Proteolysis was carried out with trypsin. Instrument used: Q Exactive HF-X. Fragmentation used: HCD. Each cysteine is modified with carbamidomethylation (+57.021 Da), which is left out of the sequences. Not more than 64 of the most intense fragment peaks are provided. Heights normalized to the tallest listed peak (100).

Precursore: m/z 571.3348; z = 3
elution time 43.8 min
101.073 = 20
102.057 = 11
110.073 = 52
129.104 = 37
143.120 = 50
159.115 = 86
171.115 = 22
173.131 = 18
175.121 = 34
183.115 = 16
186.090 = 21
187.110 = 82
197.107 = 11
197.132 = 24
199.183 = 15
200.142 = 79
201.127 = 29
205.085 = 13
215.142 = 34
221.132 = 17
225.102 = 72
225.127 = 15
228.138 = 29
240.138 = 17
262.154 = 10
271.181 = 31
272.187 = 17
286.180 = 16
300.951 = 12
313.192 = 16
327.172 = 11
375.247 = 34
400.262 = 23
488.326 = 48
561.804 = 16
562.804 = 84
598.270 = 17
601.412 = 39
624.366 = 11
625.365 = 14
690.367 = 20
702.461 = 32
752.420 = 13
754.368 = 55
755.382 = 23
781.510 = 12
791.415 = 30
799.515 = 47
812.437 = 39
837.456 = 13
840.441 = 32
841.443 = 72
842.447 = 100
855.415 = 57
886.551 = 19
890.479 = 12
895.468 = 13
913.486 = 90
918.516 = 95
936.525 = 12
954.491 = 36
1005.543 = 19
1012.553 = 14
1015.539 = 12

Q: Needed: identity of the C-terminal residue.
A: R, arginine.

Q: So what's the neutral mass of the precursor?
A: 1710.983 Da. Working: subtract the proton mass 1.00728 from the m/z, then multiply by 3.

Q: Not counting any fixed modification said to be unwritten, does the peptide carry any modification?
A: No modifications to list.

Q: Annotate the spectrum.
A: 175.12 = y1 +R, 262.15 = y2 +S, 488.33 = y4 +IL, 601.41 = y5 +L, 702.46 = y6 +T, 799.52 = y7 +P, 400.26 = y7²⁺, 886.55 = y8 +S, 781.51 = y7-H2O, 225.13 = b2-H2O, 895.47 = b8-H2O, 102.06 = a1, 215.14 = a2, 101.07 = imm Q

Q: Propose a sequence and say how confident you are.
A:
  ELEKPTQSPTLILSR, probability 99%
Probably mixed in: SVVTGVEM(ox)FR, charge 2, m/z 570.80; its peaks: 187.11 = b2, 286.18 = b3, 598.27 = y4, 754.37 = y6, 855.42 = y7, 954.49 = y8